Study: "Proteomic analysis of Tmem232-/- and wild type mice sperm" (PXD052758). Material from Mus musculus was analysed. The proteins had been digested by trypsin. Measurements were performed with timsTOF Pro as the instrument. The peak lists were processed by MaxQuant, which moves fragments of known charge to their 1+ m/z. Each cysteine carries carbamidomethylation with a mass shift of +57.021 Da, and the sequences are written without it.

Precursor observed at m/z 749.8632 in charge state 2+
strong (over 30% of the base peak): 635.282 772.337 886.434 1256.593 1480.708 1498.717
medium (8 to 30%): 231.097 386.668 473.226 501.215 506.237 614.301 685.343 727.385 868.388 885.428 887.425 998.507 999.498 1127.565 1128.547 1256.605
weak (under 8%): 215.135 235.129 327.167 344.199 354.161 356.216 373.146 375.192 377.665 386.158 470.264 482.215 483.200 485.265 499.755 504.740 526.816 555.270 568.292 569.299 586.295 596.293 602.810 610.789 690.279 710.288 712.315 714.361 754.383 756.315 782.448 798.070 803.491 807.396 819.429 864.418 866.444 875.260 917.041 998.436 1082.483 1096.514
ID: ELEEILHEMEAR [near certain]
Bonds covered: 9 of 11
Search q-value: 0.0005
Source protein: Myosin-11 (Myh11, O08638)
Marked peaks: 354.161 b3-H2O | 356.216 internal EIL | 375.192 y3 | 377.665 y6-H2O 2+ | 386.668 y6 2+ | 473.226 a4 | 483.200 b4-H2O | 499.755 y8 2+ | 501.215 b4 | 506.237 y4 | 555.270 y9-H2O 2+ | 596.293 b5-H2O | 614.301 b5 | 635.282 y5 | 685.343 y11 2+ | 727.385 b6 | 772.337 y6 | 868.388 y7-NH3 | 885.428 y7 | 998.507 y8 | 1127.565 y9 | 1256.593 y10 | 1498.717 prec